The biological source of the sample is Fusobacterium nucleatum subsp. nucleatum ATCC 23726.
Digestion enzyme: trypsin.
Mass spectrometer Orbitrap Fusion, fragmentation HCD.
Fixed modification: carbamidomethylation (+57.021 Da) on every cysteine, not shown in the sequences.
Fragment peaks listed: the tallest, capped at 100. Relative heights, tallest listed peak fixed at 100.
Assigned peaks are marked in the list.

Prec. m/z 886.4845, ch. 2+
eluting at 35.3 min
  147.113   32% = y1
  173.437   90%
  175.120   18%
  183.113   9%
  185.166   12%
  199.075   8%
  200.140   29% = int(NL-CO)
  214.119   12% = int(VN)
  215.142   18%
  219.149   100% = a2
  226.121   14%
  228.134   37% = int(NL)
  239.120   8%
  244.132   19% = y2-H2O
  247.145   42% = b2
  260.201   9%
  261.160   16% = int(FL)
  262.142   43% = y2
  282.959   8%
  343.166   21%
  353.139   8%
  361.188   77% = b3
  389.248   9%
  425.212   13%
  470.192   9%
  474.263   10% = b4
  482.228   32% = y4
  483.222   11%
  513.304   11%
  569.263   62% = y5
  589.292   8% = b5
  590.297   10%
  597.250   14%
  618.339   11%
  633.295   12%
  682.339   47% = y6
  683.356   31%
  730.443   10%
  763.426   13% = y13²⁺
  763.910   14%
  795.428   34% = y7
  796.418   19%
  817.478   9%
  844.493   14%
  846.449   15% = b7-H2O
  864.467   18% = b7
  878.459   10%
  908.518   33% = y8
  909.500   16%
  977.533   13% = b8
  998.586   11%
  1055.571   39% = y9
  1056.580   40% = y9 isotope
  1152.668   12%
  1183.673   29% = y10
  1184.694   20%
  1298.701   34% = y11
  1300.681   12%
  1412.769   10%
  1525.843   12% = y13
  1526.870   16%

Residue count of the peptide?
It has 15 residues.

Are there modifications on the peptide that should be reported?
No, none to report.

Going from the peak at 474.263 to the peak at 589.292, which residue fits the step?
The difference is 115.029, which corresponds to aspartate (D), residue mass 115.027.

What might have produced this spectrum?
1. FVNLDKFLLLSGYDK: high